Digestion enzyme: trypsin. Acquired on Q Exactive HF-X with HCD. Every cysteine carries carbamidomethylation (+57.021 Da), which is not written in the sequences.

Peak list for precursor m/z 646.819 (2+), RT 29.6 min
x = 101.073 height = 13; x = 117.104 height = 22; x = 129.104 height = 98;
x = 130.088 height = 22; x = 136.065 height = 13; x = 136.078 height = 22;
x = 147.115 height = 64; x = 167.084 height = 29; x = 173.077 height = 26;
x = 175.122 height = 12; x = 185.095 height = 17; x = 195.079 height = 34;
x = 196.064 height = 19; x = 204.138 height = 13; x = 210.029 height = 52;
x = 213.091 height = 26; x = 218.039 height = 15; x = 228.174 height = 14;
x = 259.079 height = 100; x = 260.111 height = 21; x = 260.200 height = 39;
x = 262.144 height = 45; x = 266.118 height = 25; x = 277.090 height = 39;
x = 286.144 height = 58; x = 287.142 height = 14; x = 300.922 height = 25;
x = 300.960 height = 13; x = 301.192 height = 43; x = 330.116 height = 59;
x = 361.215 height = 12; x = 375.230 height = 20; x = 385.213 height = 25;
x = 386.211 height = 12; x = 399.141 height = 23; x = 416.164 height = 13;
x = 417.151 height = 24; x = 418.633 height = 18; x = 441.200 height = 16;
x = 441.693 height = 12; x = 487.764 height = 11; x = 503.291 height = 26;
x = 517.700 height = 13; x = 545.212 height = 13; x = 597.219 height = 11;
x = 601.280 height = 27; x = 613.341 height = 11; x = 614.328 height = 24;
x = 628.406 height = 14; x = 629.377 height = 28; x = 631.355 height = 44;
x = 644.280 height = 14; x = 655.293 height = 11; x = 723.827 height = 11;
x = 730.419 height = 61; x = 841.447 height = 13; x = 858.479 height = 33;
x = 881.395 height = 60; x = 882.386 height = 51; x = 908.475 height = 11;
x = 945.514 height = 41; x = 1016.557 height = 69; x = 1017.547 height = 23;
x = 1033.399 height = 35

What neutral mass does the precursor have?
Multiplying (m/z − 1.00728) by 2 gives a neutral mass of 1291.623 Da.

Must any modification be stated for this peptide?
Yes, as follows: oxidation on M2.

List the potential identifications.
EM(+15.99)ASQVQQDIK (confidence 99%)

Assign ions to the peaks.
101.073  Q immonium
129.104  y1-18
130.088  y1-17
147.115  y1
213.091  b2-64
259.079  b2-18
260.200  y2
277.090  b2
287.142  ASQ internal
330.116  b3-18
375.230  y3
386.211  ASQV internal
417.151  b4-18
503.291  y4
545.212  b5-18
613.341  y5-18
614.328  y5-17
631.355  y5
644.280  b6-18
730.419  y6
841.447  y7-17
858.479  y7
945.514  y8
1016.557  y9

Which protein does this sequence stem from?
Putative ribosome-dependent mRNA endonuclease (BTBSAS_270013, A0A2X0QJ77, Brochothrix thermosphacta), residues 131 to 141; it is shared, with other genes numbering 1.

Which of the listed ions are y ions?
y1, y2, y3, y4, y5, y6, y7, y8 and y9.

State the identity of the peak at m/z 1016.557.
The ion y9 accounts for m/z 1016.557: the last 9 residues (ASQVQQDIK), charge 1+.

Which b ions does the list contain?
b2.